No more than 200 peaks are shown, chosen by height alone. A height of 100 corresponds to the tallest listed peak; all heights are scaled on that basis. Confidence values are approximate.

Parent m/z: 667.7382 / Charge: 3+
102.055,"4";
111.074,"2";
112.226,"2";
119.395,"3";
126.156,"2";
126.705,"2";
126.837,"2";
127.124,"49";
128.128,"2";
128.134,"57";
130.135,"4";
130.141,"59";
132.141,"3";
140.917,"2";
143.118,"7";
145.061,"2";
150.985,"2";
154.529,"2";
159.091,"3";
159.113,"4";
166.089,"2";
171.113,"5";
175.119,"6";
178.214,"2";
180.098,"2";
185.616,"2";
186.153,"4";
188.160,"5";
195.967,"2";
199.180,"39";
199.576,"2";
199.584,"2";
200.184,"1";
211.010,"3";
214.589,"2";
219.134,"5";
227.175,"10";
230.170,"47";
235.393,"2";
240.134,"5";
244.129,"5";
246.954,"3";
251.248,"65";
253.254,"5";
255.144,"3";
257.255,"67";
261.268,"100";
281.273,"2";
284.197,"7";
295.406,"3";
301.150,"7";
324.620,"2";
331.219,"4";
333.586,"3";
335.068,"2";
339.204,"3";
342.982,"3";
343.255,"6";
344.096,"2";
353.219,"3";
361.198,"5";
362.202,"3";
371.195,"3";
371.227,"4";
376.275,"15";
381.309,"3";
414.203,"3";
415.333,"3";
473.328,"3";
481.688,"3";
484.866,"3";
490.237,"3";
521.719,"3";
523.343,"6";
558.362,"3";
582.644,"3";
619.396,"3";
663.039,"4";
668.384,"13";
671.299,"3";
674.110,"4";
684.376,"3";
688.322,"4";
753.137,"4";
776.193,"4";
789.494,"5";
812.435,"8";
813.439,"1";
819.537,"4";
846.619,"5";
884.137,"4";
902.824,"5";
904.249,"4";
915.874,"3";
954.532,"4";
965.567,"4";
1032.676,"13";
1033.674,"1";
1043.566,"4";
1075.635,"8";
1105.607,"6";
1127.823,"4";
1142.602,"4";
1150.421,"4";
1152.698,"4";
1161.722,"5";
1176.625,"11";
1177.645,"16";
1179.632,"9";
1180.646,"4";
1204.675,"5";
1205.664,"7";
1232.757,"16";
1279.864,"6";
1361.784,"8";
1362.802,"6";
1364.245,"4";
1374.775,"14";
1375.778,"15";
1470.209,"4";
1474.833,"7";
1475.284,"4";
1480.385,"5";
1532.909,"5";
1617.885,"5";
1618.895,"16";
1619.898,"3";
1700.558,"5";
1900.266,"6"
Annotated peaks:
376.275: y1 +K[+229.1629]
846.619: y3 +K[+229.1629]I
1032.676: y5 +AD
1161.722: y6 +E
1232.757: y7 +A
1361.784: y8 +E
227.175: b2 +II
284.197: b3 +G
371.227: b4 +S
353.219: b4-H2O
199.180: a2
102.055: imm. E
230.170: intact tag
127.124: tag reporter
128.128: tag reporter
128.134: tag reporter
130.135: tag reporter
130.141: tag reporter
200.184: a2 isotope
1033.674: y5 isotope
Proposed peptide: IIGSVGIEAEADK[+229.1629]IK[+229.1629]
Estimated confidence: firm, 98%
Calculated monoisotopic mass: 2000.1923 Da
Error: +0.2 ppm
Matched intensity: 33%
Bond coverage: 9 of 14
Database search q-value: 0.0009
Observed mass: 2000.193 Da
Order not shown by the fragments: V5-I7, A11-D12, K13-I14

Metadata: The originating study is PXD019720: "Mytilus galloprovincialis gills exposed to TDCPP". This one is from Mytilus galloprovincialis. Conditions of this sample: run type: fraction series; material: gills; mixed conditions: control, solvent control (acetone) and TDCPP 10 µg/L at 7 and 28 days; extract: high pH reversed-phase peptide fraction; fraction: fraction 4. Digest: trypsin. The spectra were recorded on LTQ Orbitrap Elite.